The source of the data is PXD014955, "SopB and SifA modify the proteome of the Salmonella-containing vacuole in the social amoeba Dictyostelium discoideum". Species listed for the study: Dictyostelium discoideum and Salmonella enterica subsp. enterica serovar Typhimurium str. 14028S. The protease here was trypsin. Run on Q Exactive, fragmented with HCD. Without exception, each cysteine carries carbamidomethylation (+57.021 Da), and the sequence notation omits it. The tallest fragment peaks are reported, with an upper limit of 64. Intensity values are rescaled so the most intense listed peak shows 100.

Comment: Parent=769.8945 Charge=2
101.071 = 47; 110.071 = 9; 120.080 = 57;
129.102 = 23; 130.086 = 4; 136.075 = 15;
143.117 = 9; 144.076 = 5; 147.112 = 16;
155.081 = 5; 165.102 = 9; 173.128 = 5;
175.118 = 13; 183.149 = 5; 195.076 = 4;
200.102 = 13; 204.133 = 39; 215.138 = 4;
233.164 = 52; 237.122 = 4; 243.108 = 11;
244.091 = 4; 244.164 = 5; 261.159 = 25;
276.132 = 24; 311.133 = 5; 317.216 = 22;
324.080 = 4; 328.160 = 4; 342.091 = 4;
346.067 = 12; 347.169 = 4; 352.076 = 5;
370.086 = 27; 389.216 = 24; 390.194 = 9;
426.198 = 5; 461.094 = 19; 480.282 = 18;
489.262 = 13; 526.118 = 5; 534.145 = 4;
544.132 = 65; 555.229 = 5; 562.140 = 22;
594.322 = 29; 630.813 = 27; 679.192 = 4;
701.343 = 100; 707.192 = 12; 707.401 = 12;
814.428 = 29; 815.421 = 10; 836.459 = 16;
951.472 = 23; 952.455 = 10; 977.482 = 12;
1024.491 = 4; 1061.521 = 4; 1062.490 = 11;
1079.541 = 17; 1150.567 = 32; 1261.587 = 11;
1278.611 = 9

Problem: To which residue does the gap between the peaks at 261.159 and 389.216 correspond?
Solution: Observed 128.057, residue mass 128.059, matched to glutamine (Q).

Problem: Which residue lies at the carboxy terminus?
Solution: It is lysine (K).

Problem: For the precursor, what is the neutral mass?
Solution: 1537.774 Da. Working: subtract the proton mass 1.00728 from the m/z, then multiply by 2.

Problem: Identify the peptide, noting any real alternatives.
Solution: IFQAQDEINYLGK
Posterior probability: 99%

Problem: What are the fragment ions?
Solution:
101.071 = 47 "imm. Q"; 110.071 = 9 "?"; 120.080 = 57 "imm. F";
129.102 = 23 "y1-H2O"; 130.086 = 4 "y1-NH3"; 136.075 = 15 "imm. Y";
143.117 = 9 "?"; 144.076 = 5 "?"; 147.112 = 16 "y1";
155.081 = 5 "?"; 165.102 = 9 "?"; 173.128 = 5 "?";
175.118 = 13 "?"; 183.149 = 5 "?"; 195.076 = 4 "?";
200.102 = 13 "internal QA"; 204.133 = 39 "y2"; 215.138 = 4 "?";
233.164 = 52 "a2"; 237.122 = 4 "?"; 243.108 = 11 "?";
244.091 = 4 "internal QD"; 244.164 = 5 "?"; 261.159 = 25 "b2";
276.132 = 24 "internal FQ"; 311.133 = 5 "?"; 317.216 = 22 "y3";
324.080 = 4 "?"; 328.160 = 4 "internal QAQ"; 342.091 = 4 "?";
346.067 = 12 "?"; 347.169 = 4 "internal FQA"; 352.076 = 5 "?";
370.086 = 27 "?"; 389.216 = 24 "b3"; 390.194 = 9 "?";
426.198 = 5 "?"; 461.094 = 19 "?"; 480.282 = 18 "y4";
489.262 = 13 "?"; 526.118 = 5 "?"; 534.145 = 4 "?";
544.132 = 65 "?"; 555.229 = 5 "?"; 562.140 = 22 "?";
594.322 = 29 "y5"; 630.813 = 27 "y11-H2O(2+)"; 679.192 = 4 "?";
701.343 = 100 "?"; 707.192 = 12 "?"; 707.401 = 12 "y6";
814.428 = 29 "?"; 815.421 = 10 "?"; 836.459 = 16 "?";
951.472 = 23 "y8"; 952.455 = 10 "?"; 977.482 = 12 "?";
1024.491 = 4 "?"; 1061.521 = 4 "y9-H2O"; 1062.490 = 11 "?";
1079.541 = 17 "y9"; 1150.567 = 32 "y10"; 1261.587 = 11 "y11-NH3";
1278.611 = 9 "?"

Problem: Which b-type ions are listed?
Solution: b2 and b3.

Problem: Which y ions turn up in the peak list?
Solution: y1, y2, y3, y4, y5, y6, y8, y9 and y10.

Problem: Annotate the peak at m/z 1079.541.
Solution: At m/z 1079.541 the ion is y9, which denotes the last 9 residues (QDEINYLGK), charge 1+.

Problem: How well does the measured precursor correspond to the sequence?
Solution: Calculation gives m/z 769.8961, hence an error of -2.1 ppm.